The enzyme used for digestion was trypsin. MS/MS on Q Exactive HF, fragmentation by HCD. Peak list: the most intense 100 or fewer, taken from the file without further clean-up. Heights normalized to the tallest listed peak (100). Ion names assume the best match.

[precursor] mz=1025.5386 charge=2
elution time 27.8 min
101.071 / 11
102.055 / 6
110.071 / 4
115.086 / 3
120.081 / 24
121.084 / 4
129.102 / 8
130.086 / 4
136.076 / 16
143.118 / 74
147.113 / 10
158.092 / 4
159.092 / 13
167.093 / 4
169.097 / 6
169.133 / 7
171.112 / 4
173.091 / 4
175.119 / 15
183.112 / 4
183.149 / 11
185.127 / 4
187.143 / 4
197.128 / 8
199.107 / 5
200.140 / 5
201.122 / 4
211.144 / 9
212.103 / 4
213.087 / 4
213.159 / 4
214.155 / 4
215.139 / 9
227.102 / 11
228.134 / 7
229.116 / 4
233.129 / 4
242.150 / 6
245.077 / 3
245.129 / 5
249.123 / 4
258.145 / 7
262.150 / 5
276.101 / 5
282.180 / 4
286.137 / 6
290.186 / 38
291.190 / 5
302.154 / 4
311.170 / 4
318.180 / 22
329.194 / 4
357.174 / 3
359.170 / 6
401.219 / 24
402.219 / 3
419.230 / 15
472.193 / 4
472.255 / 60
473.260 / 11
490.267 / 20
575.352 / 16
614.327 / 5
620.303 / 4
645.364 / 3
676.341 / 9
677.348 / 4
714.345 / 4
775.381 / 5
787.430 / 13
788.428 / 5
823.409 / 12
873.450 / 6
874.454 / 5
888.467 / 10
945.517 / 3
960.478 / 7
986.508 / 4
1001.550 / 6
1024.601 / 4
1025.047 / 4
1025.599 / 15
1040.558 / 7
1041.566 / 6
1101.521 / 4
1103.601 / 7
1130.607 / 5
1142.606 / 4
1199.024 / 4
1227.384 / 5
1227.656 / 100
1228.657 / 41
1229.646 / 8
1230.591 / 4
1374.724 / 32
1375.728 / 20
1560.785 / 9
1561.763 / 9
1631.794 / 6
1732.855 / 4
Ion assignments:
mz,ion
175.119,y1 +R
262.150,y2 +S
575.352,y5 +TLV
787.430,y7 +PD
888.467,y8 +T
1001.550,y9 +L
1130.607,y10 +E
1227.656,y11 +P
614.327,y11(2+)
1374.724,y12 +F
1560.785,y13 +W
1732.855,y15 +TA
171.112,b1 +(cam)-L
318.180,b2 +F
419.230,b3 +T
490.267,b4 +A
676.341,b5 +W
823.409,b6 +F
158.092,y1-NH3
245.129,y2-NH3
401.219,b3-H2O
472.255,b4-H2O
143.118,a1
290.186,a2
173.091,internal-TA
187.143,internal-LT-CO
197.128,internal-LT-H2O
199.107,internal-TP
213.087,internal-PD
213.159,internal-LV
215.139,internal-LT
227.102,internal-PE
249.123,internal-FT
359.170,internal-TAW
102.055,E immonium
120.081,F immonium
159.092,W immonium
121.084,F immonium iso1
291.190,a2 iso1
402.219,b3-H2O iso1
473.260,b4-H2O iso1
677.348,b5 iso1
788.428,y7 iso1
1228.657,y11 iso1
1375.728,y12 iso1
Interpretation: (cam)-LFTAWFPELTPDTLVSR
ID confidence: good
Modified residues: carbamidomethylation on the N-terminus | Calculated mass: 2049.0571 Da | Intensity explained: 69% | Bonds covered: 13 of 16 | Neutral mass: 2049.063 Da | Order not shown by the fragments: P11-D12, T13-V15